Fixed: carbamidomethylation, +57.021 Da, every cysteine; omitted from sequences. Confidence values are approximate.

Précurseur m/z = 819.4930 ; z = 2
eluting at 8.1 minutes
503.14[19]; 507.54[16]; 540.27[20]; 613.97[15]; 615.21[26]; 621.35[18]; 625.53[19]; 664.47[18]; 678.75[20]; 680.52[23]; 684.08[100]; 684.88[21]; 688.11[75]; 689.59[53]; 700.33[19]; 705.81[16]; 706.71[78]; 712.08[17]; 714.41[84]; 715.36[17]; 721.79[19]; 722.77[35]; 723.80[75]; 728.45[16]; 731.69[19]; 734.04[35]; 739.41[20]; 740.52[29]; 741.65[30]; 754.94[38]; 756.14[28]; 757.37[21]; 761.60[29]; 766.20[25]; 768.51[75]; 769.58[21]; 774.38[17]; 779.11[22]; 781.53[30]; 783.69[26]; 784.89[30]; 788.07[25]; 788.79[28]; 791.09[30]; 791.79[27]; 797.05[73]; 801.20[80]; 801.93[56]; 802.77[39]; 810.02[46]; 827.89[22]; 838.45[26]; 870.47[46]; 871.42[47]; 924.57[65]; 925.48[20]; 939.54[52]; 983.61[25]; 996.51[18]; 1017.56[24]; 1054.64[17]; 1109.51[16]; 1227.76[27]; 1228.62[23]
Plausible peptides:
1. LFPLLALGVPLQSNR | 0.90
PTMs: none; Molecular formula: C77H128N20O19; Matched intensity: 20%; Cleavages seen: 5 of 14; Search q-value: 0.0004; Observed mass: 1636.971 Da; Residues the ladder does not order: L1-F2, P3-L5, G8-V9, P10-R15
Ions assigned: 714.41 y6 | 768.51 b7 | 924.57 b9 | 689.59 y13^2+ | 870.47 y8 | 983.61 y9 | 769.58 b7 M+1 | 925.48 b9 M+1 | 715.36 y6 M+1 | 1054.64 y10

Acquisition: Sample details: run type: standard; material: synthetic tryptic peptide pool. Tandem mass spectra were obtained on Orbitrap Fusion ETD by means of CID fragmentation. Fragment m/z values are accurate only to about 0.5. Source: synthetic peptides.